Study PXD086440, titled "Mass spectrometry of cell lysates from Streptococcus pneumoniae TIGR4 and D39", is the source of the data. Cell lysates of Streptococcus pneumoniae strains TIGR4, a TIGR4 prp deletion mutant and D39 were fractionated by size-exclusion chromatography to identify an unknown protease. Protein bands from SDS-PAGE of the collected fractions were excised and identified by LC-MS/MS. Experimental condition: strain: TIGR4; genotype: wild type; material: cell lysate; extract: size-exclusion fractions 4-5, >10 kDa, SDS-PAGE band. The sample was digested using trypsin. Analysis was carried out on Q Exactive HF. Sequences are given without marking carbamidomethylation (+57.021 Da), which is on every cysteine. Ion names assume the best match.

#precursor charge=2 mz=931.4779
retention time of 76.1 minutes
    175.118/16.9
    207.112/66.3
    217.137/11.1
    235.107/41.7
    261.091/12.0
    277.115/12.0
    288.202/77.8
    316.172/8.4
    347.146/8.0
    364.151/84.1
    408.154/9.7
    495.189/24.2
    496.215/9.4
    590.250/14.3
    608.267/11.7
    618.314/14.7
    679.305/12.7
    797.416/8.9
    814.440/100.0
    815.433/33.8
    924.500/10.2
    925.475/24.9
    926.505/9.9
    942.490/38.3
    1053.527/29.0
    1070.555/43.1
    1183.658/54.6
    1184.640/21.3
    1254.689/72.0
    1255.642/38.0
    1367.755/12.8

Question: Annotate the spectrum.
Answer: 175.118: y1 +R | 288.202: y2 +L | 618.314: y5 +SQD | 814.440: y7 +PV | 942.490: y8 +Q | 1070.555: y9 +Q | 1183.658: y10 +L | 1254.689: y11 +A | 1367.755: y12 +I | 235.107: b2 +SF | 364.151: b3 +E | 495.189: b4 +M | 608.267: b5 +I | 679.305: b6 +A | 797.416: y7-NH3 | 924.500: y8-H2O | 925.475: y8-NH3 | 1053.527: y9-NH3 | 207.112: a2 | 261.091: EM internal | 277.115: FE internal

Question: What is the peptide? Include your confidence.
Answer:
  SFEMIALQQPVSQDLR: 99%

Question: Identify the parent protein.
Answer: Phosphate-specific transport system accessory protein PhoU (SPD_1227, A0A0H2ZMB2, Streptococcus pneumoniae), residues 64 to 79.

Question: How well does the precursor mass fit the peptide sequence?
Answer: Against the calculated m/z of 931.4775, the error is +0.5 ppm.

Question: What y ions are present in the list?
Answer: y1, y2, y5, y7, y8, y9, y10, y11 and y12.

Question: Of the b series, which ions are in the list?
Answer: b2, b3, b4, b5 and b6.